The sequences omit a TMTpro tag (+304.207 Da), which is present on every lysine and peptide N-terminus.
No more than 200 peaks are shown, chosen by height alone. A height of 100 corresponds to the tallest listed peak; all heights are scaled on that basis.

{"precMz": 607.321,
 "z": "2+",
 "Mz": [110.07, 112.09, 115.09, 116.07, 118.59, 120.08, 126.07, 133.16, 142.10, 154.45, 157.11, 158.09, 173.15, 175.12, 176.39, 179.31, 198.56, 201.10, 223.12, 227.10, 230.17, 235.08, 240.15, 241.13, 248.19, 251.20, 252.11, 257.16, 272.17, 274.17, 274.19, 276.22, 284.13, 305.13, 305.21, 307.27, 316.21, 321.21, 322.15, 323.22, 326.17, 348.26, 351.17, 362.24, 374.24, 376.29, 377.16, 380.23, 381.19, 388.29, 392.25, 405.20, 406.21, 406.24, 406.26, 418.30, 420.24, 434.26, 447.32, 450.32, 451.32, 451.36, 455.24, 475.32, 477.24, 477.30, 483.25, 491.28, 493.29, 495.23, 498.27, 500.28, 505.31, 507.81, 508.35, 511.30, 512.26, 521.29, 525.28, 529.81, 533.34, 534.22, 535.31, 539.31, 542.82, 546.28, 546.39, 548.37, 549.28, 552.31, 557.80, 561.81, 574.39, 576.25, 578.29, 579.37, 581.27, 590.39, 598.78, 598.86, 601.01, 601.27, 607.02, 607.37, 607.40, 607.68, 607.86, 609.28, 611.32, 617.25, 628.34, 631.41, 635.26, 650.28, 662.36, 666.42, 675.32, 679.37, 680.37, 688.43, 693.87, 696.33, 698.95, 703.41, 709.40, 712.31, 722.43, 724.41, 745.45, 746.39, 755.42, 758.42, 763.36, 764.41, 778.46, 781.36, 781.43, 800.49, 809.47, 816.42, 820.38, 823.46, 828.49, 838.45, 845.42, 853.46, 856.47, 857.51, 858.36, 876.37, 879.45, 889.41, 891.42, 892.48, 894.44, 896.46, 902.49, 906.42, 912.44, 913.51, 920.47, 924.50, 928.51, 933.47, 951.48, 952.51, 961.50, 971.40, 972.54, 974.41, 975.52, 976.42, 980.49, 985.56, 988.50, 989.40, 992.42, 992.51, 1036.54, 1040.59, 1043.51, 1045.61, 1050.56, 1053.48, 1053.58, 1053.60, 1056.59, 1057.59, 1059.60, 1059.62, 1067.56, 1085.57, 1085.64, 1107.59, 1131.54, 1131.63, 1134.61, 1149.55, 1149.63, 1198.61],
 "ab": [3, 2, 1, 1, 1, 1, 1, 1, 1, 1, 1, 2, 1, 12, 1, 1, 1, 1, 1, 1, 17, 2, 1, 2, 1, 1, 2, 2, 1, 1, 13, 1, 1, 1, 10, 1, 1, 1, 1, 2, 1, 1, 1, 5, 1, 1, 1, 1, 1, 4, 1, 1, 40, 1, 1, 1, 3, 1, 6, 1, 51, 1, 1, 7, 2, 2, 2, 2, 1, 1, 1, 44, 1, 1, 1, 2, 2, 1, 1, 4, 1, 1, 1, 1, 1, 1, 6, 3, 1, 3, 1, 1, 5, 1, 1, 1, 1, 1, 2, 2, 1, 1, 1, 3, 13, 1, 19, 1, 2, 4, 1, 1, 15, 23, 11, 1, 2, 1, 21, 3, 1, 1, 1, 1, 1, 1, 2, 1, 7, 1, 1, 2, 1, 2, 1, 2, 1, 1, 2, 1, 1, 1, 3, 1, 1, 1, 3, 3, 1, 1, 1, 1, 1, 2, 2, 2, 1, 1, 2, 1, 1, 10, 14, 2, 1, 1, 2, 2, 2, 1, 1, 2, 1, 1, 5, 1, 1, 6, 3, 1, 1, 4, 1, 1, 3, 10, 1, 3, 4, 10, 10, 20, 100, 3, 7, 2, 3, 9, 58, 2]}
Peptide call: GIVGGGM[+15.9949]M[+15.9949]R - good
Monoisotopic mass: 1212.6280 Da | Intensity explained: 10% | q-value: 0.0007 | Source protein: Ras GTPase-activating protein-binding protein 2 (G3bp2, P97379) | Protein positions: 439-447 | Organism: Mus musculus | Measured neutral mass: 1212.627 Da | Residues whose order the peaks leave open: none
Ion assignments: R-NH3 immonium 112.09, y1-H2O 157.11, y1-NH3 158.09, y1 175.12, y2-NH3 305.13, intact tag 305.21, y2 322.15, b1 362.24, a2 447.32, b2 475.32, a3 546.39, b3 574.39, y6-CH4SO 576.25, b4 631.41, y7-CH4SO 675.32, b5 688.43, b6 745.45, b7-CH4SO 828.49, b7 892.48, b8-CH4SO 975.52

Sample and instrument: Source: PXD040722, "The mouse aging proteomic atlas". Taxonomy: Mus musculus. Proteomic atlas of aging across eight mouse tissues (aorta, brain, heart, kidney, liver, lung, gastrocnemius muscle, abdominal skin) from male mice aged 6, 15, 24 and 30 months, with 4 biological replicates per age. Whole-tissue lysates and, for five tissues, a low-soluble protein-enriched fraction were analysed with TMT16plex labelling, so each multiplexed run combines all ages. Sample details: strain: C57BL/6J; genotype: wild type; mixed in run: ages 6, 15, 24 and 30 months. Proteins were cut into peptides with trypsin. Instrument for these spectra: Orbitrap Fusion Lumos.